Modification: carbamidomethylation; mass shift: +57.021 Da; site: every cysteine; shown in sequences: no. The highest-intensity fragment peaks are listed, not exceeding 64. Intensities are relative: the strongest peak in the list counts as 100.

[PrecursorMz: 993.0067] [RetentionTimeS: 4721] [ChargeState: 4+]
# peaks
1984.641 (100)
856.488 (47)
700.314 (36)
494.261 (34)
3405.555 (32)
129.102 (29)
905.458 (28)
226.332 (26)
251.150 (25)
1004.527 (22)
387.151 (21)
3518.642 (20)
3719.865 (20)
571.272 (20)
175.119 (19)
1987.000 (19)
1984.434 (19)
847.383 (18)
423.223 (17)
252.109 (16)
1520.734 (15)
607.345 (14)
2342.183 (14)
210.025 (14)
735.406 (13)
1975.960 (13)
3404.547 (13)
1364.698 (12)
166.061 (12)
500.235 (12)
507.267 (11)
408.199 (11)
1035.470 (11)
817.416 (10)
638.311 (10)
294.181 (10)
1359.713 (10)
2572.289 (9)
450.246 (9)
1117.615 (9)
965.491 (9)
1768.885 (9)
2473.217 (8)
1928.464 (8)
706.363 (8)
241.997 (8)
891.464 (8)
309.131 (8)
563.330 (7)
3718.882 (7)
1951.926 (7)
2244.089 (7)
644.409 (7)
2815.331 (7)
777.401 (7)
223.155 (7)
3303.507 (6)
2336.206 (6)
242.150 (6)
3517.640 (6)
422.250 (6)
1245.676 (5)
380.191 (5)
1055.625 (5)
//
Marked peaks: [(175.119, "y1"), (644.409, "y6"), (856.488, "y8"), (1055.625, "y10"), (891.464, "y16++"), (2336.206, "y21"), (3718.882, "y32"), (1928.464, "y33++"), (251.150, "b2"), (380.191, "b3"), (1520.734, "b12"), (817.416, "b13++"), (2815.331, "b23"), (223.155, "a2"), (3719.865, "y32 13C")]
Possible identities:
- IHEEEVRELQEQLAQQQVHVEM(+15.99)DVAKPDLTAALR - probable
Modifications: oxidation on M22 | Molecular formula: C169H278N50O58S | Theoretical neutral mass: 3968.0062 Da | Precursor mass error: -2.1 ppm | Cleavages seen: 11 of 33 | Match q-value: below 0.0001 | Protein's organism: Rattus norvegicus | Precursor neutral mass: 3967.998 Da | Stretches of unproven order: E4-Q12, A14-V18, H19-D23, A25-K26, P27-D28, L29-L33
Likely interfering peptide: NHGVVMPDANKENTLNQLVGAAFGAAGQR, 3+, precursor 993.83. Ions: b2 252.109, b3 309.131, b4 408.199, b5 507.267, b6 638.311, y7 706.363, y8 777.401, y10 905.458, y11 1004.527, b10 1035.470, y12 1117.615, y13 1245.676, y14 1359.713, b18 1975.960, y23 2342.183, y24 2473.217, y25 2572.289

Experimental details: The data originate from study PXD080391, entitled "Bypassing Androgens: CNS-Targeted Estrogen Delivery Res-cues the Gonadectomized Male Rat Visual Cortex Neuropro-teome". Sample organism: Rattus norvegicus. Recorded for this sample: strain: Brown Norway; material: visual cortex; treatment: orchiectomy. Digested with trypsin. The instrument was Orbitrap Exploris 480.